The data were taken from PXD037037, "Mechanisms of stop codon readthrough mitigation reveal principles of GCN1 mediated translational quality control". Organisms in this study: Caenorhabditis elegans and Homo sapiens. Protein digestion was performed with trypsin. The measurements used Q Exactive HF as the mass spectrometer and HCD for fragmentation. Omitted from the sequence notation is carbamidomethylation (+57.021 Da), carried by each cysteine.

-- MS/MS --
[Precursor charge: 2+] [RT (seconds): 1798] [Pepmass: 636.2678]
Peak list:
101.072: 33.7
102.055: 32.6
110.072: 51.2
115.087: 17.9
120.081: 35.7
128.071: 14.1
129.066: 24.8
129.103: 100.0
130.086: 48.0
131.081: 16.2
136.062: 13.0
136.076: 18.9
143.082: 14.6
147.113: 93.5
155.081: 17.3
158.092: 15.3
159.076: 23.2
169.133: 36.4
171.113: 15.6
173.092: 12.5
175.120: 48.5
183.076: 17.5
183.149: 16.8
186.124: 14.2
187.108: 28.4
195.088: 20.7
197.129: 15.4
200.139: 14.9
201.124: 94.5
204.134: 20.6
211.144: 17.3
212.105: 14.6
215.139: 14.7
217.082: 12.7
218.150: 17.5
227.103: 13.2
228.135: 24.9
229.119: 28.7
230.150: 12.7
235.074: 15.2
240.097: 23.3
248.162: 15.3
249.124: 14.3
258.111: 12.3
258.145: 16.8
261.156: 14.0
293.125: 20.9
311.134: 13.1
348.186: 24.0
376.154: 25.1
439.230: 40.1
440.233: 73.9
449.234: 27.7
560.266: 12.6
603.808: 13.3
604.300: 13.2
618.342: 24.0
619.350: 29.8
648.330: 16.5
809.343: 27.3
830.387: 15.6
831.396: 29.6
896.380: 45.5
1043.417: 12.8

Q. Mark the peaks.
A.
m/z 147.113: y1 +K
m/z 204.134: y2 +G
m/z 348.186: y4 +GS
m/z 449.234: y5 +T
m/z 809.343: y8 +CAQ[Deamidated]
m/z 896.380: y9 +S
m/z 1043.417: y10 +M[Oxidation]
m/z 229.119: b2 +DL
m/z 376.154: b3 +M[Oxidation]
m/z 129.103: y1-H2O
m/z 130.086: y1-NH3
m/z 186.124: y2-H2O
m/z 187.108: y2-NH3
m/z 560.266: y6-H2O
m/z 201.124: a2

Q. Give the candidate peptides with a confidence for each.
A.
  DLM[Oxidation]SCAQ[Deamidated]TGSGK - 0.90

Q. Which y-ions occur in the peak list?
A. y1, y2, y4, y5, y8, y9 and y10.

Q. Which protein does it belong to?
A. ATP-dependent RNA helicase laf-1 (laf-1, D0PV95, Caenorhabditis elegans), residues 270 to 281; number of other genes with the same peptide: 1.

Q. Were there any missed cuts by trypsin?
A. No missed cleavages.

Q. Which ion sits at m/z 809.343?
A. m/z 809.343 corresponds to y8, i.e. the last 8 residues (CAQTGSGK), charge 1+.